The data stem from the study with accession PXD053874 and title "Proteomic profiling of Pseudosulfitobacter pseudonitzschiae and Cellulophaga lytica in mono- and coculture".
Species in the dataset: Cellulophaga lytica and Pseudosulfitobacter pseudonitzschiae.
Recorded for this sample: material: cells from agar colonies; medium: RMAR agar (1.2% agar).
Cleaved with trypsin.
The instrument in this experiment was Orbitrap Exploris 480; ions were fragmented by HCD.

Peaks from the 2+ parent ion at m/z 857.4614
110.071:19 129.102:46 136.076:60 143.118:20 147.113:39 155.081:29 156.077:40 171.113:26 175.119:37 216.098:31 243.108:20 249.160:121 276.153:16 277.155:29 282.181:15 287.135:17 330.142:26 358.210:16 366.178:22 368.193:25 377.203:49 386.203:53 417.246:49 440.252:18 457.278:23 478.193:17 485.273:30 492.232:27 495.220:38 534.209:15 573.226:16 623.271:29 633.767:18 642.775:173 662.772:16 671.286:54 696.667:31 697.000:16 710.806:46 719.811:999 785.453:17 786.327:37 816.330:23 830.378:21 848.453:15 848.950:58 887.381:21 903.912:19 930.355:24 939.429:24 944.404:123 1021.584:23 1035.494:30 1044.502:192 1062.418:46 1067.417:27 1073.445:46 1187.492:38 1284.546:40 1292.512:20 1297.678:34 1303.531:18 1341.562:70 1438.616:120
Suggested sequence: IKIGRENLEEDLER, tentative, 60%
Peak annotations:
mz,ion
175.119,y1
287.135,y2-NH3
417.246,y3
848.453,p-H2O(2+)
848.950,p-NH3(2+)
1297.678,b11
Probably co-isolated: YIPGPNEGTYMDTEK [z=2] - y1 147.113, y2 276.153, b2 277.155, y3 377.203, y4 492.232, y5 623.271, y7 887.381, y8 944.404, y9 1073.445, y10 1187.492, y11 1284.546, y12 1341.562, y13 1438.616